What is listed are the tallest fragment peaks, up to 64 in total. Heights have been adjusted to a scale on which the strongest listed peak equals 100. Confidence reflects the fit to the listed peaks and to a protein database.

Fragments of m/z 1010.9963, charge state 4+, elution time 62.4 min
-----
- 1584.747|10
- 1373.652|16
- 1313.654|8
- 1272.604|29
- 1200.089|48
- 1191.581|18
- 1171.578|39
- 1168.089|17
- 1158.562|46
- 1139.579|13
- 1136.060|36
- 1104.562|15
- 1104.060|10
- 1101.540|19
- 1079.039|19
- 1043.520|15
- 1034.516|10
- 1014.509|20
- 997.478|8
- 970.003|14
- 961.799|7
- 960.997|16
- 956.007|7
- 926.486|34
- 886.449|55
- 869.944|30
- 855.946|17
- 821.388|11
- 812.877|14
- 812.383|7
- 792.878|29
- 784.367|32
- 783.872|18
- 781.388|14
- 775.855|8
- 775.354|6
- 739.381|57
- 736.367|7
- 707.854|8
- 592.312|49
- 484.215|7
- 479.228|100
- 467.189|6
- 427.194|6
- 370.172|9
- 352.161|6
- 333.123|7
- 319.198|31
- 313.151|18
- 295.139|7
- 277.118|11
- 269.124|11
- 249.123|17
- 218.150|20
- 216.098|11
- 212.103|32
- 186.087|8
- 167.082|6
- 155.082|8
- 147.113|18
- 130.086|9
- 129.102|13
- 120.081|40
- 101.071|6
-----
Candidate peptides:
1. KFDDENLIRKHTGSGILSMAN[Deamidated]AGPNTNGSQFFIC[Carbamidomethyl]TAK | possible
2. KFDDEN[Deamidated]LIRKHTGSGILSMANAGPNTNGSQFFIC[Carbamidomethyl]TAK | unlikely
3. KFDDENLIRKHTGSGILSMANAGPNTNGSQFFIC[Carbamidomethyl]TAK picked at isotope +1 | unlikely
Peaks accounted for for the leading candidate: immonium Q = 101.07; immonium F = 120.08; y1-H2O = 129.10; y1-NH3 = 130.09; y1 = 147.11; int GP = 155.08; int PN = 212.10; int NT = 216.10; y2 = 218.15; int GPN = 269.12; int PNT-H2O = 295.14; int PNT = 313.15; y3 = 319.20; int C[Carbamidomethyl]TA = 333.12; int GPNT = 370.17; int PNTN = 427.19; y4 = 479.23; int PNTNG = 484.22; y5 = 592.31; y6 = 739.38; y14-H2O++ = 783.87; y14-NH3++ = 784.37; y14++ = 792.88; y15-H2O++ = 812.38; y15-NH3++ = 812.88; y15++ = 821.39; y7 = 886.45; b27+++ = 961.80; y8-NH3 = 997.48; y8 = 1014.51; y9 = 1101.54; y10 = 1158.56; y11 = 1272.60; y12 = 1373.65; y14 = 1584.75

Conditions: Sample origin: Homo sapiens. Experimental condition: strain: HEK293; material: cells; fraction: 03. Tandem mass spectra were obtained by HCD.